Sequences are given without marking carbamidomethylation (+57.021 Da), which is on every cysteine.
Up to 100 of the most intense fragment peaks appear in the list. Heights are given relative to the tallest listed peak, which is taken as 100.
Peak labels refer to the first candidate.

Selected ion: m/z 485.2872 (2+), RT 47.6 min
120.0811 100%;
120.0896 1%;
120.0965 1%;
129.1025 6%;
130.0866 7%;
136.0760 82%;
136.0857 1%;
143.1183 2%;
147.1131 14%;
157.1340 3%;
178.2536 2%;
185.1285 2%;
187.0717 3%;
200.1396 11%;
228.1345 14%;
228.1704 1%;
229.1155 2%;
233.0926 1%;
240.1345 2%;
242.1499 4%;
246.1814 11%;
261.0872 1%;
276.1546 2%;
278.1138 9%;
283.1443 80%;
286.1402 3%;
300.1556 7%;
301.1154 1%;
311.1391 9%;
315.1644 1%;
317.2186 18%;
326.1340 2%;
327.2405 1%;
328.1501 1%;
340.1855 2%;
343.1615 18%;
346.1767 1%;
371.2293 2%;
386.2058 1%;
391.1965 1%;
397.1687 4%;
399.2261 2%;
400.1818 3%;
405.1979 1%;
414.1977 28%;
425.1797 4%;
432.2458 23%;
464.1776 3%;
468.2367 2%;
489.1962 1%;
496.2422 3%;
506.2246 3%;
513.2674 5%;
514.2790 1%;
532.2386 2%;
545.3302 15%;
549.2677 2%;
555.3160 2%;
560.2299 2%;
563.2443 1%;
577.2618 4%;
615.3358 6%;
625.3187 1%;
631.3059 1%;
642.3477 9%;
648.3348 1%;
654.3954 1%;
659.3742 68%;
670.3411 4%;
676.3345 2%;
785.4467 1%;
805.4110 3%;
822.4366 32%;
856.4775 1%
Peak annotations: 276.1546 = y2 | 405.1979 = y3 | 615.3358 = y5 | 785.4467 = y7 | 856.4775 = y8 | 185.1285 = b2 | 242.1499 = b3 | 157.1340 = a2
ID: LAGLPLEKE
Confidence in the match: probable
Modifications: none
Precursor error: +5.8 ppm
Bonds covered: 6 of 8
Precursor neutral mass: 968.560 Da
Order taken from the database: P5-L6, K8-E9
Another precursor seems to contribute: FYNIDAVK [z=2] - 147.1131 = y1 | 246.1814 = y2 | 311.1391 = b2 | 317.2186 = y3 | 425.1797 = b3 | 432.2458 = y4 | 545.3302 = y5 | 659.3742 = y6 | 822.4366 = y7

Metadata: Sample source (organism): Moorella thermoacetica ATCC 39073. Recorded for this sample: strain: ATCC 39073. Proteins were proteolysed with trypsin. Measured on Orbitrap Fusion Lumos (HCD).